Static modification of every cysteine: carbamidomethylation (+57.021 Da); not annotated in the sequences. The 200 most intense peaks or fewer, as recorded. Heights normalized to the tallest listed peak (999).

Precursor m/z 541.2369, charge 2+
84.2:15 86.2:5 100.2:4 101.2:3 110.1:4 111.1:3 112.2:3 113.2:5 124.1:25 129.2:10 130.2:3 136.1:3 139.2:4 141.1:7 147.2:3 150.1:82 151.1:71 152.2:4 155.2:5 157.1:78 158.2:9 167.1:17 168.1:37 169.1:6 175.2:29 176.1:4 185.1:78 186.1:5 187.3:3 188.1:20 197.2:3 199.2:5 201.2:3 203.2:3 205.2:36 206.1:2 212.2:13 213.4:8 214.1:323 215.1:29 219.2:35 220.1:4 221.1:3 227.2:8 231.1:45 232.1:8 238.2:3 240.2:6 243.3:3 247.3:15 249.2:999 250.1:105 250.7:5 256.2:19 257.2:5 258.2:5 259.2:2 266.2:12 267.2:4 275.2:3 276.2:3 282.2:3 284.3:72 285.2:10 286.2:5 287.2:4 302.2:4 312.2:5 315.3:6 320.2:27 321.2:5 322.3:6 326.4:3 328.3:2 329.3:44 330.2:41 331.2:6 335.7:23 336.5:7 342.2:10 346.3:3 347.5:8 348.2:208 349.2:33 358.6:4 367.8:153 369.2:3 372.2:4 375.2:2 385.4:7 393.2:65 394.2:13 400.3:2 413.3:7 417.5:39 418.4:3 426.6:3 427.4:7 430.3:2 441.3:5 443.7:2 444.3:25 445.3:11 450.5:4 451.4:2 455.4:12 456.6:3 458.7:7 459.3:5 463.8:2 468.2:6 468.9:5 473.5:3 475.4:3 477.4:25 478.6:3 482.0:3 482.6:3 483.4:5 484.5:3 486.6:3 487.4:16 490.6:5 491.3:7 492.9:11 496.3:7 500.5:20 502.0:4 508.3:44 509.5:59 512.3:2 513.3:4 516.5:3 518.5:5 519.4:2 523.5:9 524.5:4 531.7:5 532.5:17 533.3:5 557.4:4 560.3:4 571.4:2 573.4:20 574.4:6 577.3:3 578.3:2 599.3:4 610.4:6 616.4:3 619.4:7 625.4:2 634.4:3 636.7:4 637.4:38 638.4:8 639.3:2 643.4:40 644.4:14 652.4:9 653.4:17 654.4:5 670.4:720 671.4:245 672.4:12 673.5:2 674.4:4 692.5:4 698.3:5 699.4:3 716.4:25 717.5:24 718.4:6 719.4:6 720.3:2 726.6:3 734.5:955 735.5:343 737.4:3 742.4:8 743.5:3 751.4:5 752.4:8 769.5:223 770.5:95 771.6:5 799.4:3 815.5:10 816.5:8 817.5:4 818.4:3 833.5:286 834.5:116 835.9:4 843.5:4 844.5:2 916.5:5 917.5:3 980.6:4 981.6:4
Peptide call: TM[+15.9949]VPEDAM[+15.9949]R (99%)
Mods: oxidation on M2 and oxidation on M8 | Elemental formula: C42H72N12O17S2 | Bond coverage: 6 of 8 | Protein match: Ribosomal protein RPL27 (TGRH88_068330, A0A7J6K221) | Residues: 94-102 | Organism: Toxoplasma gondii | Residues the ladder does not order: T1-M2, A7-M8
Identified fragments:
- b(2), 249.2
- y(6), 734.5
- y(6) 13C, 735.5
- y(7), 833.5
- b(3), 348.2
- y(6)++, 367.8
- y(7) 13C, 834.5
- y(1)-H2O, 157.1
- y(3), 393.2
- b(2)-H2O, 231.1
- y(4), 508.3
- y(5), 637.4
- y(1), 175.2
- a(3), 320.2
- y(6)-H2O, 716.4
- y(3) 13C, 394.2
- y(5) 13C, 638.4

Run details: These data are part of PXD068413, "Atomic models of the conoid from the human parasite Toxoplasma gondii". The origin of the sample is Toxoplasma gondii. The protein sample was treated with trypsin for digestion. Measured on Orbitrap Eclipse. Low-resolution MS/MS; allow 0.5 m/z on fragment masses.